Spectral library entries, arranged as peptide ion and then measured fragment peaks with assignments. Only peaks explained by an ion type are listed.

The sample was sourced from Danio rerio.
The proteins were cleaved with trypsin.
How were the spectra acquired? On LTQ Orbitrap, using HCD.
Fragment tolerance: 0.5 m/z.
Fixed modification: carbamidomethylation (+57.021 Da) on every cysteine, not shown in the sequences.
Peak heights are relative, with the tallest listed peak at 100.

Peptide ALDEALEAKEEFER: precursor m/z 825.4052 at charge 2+
175.1;100 "y1"
580.3;75 "y4"
709.2;80 "y5"
816.1;45 "p-H2O²⁺"
837.4;54 "y6"
1037.5;72 "y8"
1221.6;95 "y10"
1350.7;86 "y11"
Probability correct: 0.99

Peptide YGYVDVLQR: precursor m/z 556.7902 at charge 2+
175.0;39 "y1"
193.0;30 "a2"
221.1;43 "b2"
286.0;22 "y2-NH3"
303.2;10 "y2"
384.1;21 "b3"
399.2;14 "y3-NH3"
416.2;23 "y3"
417.2;6 "y3 M+1"
515.3;82 "y4"
516.3;20 "y4 M+1"
630.3;100 "y5"
631.3;34 "y5 M+1"
729.4;69 "y6"
730.4;19 "y6 M+1"
892.5;28 "y7"
893.6;10 "y7 M+1"
949.4;60 "y8"
950.5;33 "y8 M+1"
Probability correct: 0.99

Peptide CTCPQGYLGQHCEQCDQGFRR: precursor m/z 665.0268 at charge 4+
133.0;42 "a1"
136.0;59 "imm Y"
175.2;21 "y1"
234.0;29 "a2"
332.2;43 "y5²⁺"
404.1;33 "b3-H2O"
518.3;19 "y4-NH3"
535.3;9 "y4"
647.3;100 "b5"
738.7;8 "y11-NH3²⁺"
746.7;16 "y11²⁺"
810.9;23 "y12²⁺"
839.3;49 "y13²⁺"
895.9;31 "y14²⁺"
921.5;9 "y7-NH3"
1006.1;79 "y16²⁺"
1070.1;17 "y17²⁺"
1118.7;17 "y18²⁺"
1178.4;5 "y9-NH3"
Probability correct: 0.99

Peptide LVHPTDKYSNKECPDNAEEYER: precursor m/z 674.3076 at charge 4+
136.0;39 "imm Y"
175.2;86 "y1"
185.2;27 "a2"
304.2;25 "y2"
332.1;64 "b6²⁺ or b3-H2O"
350.3;85 "b3"
351.3;19 "b3 M+1"
467.2;56 "y3"
596.2;100 "y4"
725.2;93 "y5"
726.2;44 "y5 M+1"
796.3;43 "y6"
910.3;28 "y7"
952.9;18 "y15²⁺"
1025.3;13 "y8"
1122.5;17 "y9"
Probability correct: 0.99

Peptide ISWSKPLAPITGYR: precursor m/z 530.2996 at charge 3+
158.1;17 "y1-NH3"
158.9;22 "imm W"
173.0;20 "a2"
183.1;43 "b2-H2O"
201.1;15 "b2"
321.2;16 "y2-NH3"
474.3;11 "b4"
496.2;62 "y4"
497.3;24 "y4 M+1"
558.8;9 "y10²⁺"
601.7;10 "y11²⁺"
609.5;29 "y5"
706.4;71 "y6"
777.3;24 "y7"
883.6;12 "b8"
987.6;100 "y9"
988.5;43 "y9 M+1"
Probability correct: 0.99

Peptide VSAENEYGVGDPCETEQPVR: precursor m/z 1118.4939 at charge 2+
359.2;19 "a4"
369.2;12 "b4-H2O"
371.3;17 "y3"
484.1;9 "b5-NH3"
499.2;16 "y4"
501.2;13 "b5"
613.1;27 "b6-NH3"
630.4;36 "b6"
949.3;29 "b9"
1098.5;11 "y9-NH3"
1115.6;100 "y9"
1230.6;33 "y10"
1287.6;55 "y11"
1288.7;45 "y11 M+1"
1386.5;9 "y12"
1443.6;59 "y13"
1444.7;27 "y13 M+1"
1606.6;28 "y14"
Probability correct: 0.99